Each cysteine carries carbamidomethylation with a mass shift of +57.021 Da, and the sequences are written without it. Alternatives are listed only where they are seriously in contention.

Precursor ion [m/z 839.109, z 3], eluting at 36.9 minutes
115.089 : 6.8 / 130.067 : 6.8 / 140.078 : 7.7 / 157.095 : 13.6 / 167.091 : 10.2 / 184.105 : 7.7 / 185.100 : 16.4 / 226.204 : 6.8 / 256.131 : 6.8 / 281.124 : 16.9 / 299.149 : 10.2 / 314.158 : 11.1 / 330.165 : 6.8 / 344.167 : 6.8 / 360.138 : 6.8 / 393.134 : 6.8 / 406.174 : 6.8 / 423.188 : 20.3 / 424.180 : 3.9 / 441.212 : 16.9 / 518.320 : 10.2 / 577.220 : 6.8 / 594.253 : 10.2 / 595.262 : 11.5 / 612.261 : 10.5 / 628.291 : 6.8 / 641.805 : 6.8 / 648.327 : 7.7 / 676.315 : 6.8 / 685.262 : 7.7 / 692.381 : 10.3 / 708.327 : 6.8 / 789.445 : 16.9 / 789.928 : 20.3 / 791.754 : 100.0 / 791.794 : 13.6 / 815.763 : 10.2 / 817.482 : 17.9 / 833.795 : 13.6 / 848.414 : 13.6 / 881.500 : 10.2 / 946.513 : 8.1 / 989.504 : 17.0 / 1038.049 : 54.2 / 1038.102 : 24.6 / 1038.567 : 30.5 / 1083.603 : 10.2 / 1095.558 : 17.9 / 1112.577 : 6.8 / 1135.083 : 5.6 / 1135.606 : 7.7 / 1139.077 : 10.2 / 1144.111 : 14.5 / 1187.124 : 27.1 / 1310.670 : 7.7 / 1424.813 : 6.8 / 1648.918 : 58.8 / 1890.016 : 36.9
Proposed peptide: AAPSNPSEIAPGLLDHQWLMVLR
Reliability: 0.90
PTMs: none | Explained intensity: 49% | Backbone bonds with an ion: 9 of 22 | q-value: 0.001 | Order taken from the database: P3-N5, S7-E8, P11-L13, L14-Q17, W18-L19, M20-R23
Ion assignments:
y4 518.320
y6 817.482
y10 1310.670
y13++ 789.445
y14 1648.918
y15++ 881.500
y17++ 989.504
y18++ 1038.049
y21++ 1187.124
y21+++ 791.754
b5 441.212
b5-H2O 423.188
b5-NH3 424.180
a2 115.089
int APS 256.131
int SEI 330.165
int PSNPSE 612.261
y18++ isotope 1038.567

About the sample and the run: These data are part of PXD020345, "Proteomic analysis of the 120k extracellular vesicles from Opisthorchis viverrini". Taxon: Opisthorchis viverrini. The sample: material: 120k extracellular vesicles from adult worm excretory/secretory products; medium: RPMI 1640 with 1% glucose; extract: intravesicular cargo proteins (sonication release); fraction: gel slice 3. Digestion protease: trypsin. Analysis was carried out on TripleTOF 6600.